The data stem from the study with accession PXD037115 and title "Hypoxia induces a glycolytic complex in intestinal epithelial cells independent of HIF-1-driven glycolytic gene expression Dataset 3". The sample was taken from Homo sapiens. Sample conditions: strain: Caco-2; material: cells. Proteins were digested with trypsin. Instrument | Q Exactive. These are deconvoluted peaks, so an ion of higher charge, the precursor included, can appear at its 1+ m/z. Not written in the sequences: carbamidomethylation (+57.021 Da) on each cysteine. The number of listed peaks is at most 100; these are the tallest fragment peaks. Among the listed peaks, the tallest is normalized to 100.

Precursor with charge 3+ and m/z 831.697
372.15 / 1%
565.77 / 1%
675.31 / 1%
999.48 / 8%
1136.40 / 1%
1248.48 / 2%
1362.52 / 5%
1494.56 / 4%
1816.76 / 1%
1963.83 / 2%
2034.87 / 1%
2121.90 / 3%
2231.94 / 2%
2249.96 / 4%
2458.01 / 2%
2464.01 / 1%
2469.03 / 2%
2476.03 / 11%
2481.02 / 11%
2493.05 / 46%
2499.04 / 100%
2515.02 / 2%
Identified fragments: 372.15 b(3)+, 675.31 y(5)+, 999.48 y(8)+, 1494.56 b(12)+, 1816.76 y(14)+, 1963.83 y(15)+, 2034.87 y(16)+, 2121.90 y(17)+, 2231.94 y(18)-H2O+, 2249.96 y(18)+, 2493.05 prec+
Peptide matches:
1. DQQSAFYEILNM[Oxidation]PNLNEEQR with a calcium ion in place of two protons (+37.947 Da) (unlocalised) (toss-up)
Precursor neutral mass: 2492.069 Da